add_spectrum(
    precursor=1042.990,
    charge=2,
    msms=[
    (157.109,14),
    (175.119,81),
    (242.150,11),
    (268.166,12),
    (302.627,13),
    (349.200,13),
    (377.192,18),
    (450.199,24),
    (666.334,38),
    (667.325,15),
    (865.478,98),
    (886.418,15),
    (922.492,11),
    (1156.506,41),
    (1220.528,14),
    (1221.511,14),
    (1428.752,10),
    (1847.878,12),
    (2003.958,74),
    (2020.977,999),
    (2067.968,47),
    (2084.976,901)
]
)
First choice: RGYPGYM[Oxidation]YTDLATIYER (about even)
Annotation:
175.119 y1
865.478 y7
377.192 b3
1220.528 b10
157.109 y1-H2O
450.199 y3-NH3
1156.506 b10-CH4SO
349.200 a3
2084.976 p

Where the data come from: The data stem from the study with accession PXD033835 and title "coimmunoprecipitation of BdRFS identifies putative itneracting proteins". The specimen is from Brachypodium distachyon. The digestion used trypsin. Instrument used: Q Exactive HF. Fragment peaks have been charge-reduced to 1+ wherever their charge could be determined.